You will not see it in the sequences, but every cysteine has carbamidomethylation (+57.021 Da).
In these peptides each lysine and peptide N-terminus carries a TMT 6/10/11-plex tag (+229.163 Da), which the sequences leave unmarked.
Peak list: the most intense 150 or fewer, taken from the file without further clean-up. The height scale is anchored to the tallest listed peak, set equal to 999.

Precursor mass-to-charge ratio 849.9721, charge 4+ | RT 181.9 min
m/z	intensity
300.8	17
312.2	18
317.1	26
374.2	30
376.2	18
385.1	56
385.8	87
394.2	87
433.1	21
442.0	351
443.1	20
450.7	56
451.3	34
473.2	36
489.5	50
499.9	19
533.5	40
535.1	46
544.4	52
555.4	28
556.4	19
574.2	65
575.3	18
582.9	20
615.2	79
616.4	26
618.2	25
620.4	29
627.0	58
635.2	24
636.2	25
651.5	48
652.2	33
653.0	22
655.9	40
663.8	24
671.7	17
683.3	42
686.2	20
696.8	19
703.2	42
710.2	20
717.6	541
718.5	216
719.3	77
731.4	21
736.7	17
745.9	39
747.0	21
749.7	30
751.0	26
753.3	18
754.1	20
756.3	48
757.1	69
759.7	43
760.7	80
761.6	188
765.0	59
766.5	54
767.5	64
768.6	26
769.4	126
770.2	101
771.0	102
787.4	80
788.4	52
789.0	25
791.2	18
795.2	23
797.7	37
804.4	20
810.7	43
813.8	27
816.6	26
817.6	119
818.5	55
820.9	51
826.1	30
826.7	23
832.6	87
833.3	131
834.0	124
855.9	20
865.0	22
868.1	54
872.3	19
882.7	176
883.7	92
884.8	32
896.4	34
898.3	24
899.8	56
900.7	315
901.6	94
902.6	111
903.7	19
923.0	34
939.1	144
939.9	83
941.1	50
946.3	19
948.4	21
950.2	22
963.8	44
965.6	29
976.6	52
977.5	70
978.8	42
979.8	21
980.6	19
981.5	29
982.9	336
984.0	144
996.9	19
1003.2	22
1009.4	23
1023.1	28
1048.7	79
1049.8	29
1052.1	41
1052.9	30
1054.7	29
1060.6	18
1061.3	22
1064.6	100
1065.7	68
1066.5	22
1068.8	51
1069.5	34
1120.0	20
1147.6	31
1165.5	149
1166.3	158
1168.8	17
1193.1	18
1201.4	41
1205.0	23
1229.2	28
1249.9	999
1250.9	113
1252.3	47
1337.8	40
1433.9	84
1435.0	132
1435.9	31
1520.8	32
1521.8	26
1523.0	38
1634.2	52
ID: SLNAATLPAPEAADIVISPPYLFLETVQAR
Estimated confidence: 0.99
Also possible: none
Elemental formula: C153[13C]4H251N36[15N]O46
Monoisotopic mass: 3395.8543 Da
Matched intensity: 28%
Backbone bonds with an ion: 13 of 29
Organism: Paratrimastix pyriformis
Measured neutral mass: 3395.859 Da
Cleavage: one end was not made by the enzyme
Stretches of unproven order: L2-N3, A4-T6, P8-E11, A12-I15, P19-F23, E25-T26, Q28-R30
Fragment matches: 317.1 is b1, 374.2 is y3, 394.2 is b6 2+, 473.2 is y4, 544.4 is b3, 703.2 is y6, 717.6 is y12 2+, 769.4 is b6-H2O, 787.4 is b6, 788.4 is b6 13C, 816.6 is y7, 817.6 is y14 2+, 833.3 is b15 2+, 882.7 is b16 2+, 900.7 is b7, 901.6 is b7 13C, 939.1 is b17 2+, 982.9 is b18 2+, 1052.1 is y19 2+, 1165.5 is b10 or y21 2+, 1433.9 is y12, 1520.8 is y13, 1521.8 is y13 13C

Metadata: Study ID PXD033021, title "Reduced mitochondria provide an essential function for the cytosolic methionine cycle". The sample was sourced from Paratrimastix pyriformis. Sample details: material: cells; tmt channels: differential centrifugation subcellular fractions (LOPIT). Proteolysis was carried out with trypsin. Instrument: Orbitrap Fusion; fragmentation: CID. Fragment m/z values are accurate only to about 0.5.